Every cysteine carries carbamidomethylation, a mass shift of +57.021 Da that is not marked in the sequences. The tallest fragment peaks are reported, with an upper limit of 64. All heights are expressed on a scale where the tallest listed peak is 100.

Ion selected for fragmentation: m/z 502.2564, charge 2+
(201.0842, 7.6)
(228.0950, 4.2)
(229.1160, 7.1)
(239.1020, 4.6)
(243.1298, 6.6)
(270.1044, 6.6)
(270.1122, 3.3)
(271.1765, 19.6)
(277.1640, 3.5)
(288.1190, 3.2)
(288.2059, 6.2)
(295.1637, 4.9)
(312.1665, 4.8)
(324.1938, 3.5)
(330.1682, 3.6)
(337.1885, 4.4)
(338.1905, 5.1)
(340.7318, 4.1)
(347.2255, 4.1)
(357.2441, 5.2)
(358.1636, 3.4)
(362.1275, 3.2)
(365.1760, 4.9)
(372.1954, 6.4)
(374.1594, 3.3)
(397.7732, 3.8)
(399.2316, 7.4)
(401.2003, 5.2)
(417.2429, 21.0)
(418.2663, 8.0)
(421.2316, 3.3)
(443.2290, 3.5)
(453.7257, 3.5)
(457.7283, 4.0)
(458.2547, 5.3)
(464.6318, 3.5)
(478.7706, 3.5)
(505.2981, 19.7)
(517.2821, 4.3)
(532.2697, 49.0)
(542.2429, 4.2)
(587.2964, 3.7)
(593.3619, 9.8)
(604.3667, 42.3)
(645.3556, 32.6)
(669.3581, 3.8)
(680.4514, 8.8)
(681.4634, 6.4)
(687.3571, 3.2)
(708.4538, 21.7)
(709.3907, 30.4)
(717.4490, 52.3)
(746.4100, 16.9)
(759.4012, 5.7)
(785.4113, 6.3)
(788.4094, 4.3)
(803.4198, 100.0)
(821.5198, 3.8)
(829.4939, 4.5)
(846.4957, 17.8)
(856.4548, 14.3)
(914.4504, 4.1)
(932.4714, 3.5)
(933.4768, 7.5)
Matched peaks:
* 803.4198 = y_7
* 532.2697 = y_4
* 645.3556 = y_5
* 417.2429 = y_3
* 271.1765 = y_2-NH3
* 746.4100 = y_6
* 201.0842 = b_2
* 399.2316 = y_3-H2O
* 229.1160 = internal LD
* 785.4113 = y_7-H2O
* 288.2059 = y_2
* 401.2003 = internal EGTL
* 914.4504 = y_8-H2O
* 457.7283 = y_8-H2O^2
* 932.4714 = y_8
* 288.1190 = internal EGT
Possible sequences:
1. AEGTLDELR (prob. 99%)
Mods: none
Calculated monoisotopic mass: 1002.4982 Da
Intensity explained: 43%
Bonds covered: 7 of 8
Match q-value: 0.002
Protein match: ABC transporter ATP-binding protein (CCNA_00881, A0A0H3C816)
Position in protein: 218-226
Measured neutral mass: 1002.498 Da

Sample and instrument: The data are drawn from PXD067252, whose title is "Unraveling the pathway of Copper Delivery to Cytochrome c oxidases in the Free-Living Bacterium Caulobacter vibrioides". This one is from Caulobacter vibrioides NA1000. Conditions of this sample: strain: NA1000; material: whole cells. Proteolysis was carried out with trypsin. The peptides were measured on timsTOF Pro.